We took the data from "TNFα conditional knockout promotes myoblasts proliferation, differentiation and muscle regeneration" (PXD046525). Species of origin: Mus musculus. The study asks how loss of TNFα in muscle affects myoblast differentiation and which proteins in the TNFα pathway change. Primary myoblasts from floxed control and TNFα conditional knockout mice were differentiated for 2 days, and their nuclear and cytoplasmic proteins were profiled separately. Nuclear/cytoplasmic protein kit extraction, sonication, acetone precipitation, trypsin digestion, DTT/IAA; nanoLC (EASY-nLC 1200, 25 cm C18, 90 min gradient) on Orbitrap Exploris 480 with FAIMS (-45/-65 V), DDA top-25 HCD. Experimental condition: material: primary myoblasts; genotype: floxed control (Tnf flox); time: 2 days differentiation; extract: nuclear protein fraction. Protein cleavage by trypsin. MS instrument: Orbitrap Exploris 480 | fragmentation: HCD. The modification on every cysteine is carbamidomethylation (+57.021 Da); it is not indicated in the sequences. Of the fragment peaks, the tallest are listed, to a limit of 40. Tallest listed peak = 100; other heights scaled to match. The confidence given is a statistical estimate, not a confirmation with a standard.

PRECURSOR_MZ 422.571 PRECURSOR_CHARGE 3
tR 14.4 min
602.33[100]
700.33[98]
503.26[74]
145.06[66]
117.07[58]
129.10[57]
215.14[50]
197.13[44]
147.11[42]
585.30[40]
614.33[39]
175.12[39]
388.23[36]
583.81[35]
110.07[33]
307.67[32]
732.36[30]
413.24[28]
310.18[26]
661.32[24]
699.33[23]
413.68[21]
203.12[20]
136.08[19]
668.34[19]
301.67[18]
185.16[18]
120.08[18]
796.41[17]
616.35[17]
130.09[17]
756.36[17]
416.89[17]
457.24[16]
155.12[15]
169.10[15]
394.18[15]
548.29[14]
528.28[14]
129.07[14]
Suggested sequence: KDIIQGEHLGR
Match confidence: high, 90%
Bond coverage: 3 of 10
Protein: Tyrosine-protein kinase JAK1 (Jak1, P52332)
Residues: 580-590
Organism: Mus musculus
Order taken from the database: K1-I4, G6-G10
Interpreted peaks:
immonium H	110.07
y1	175.12
parent-NH3 3+	416.89
y6	668.34
y7	796.41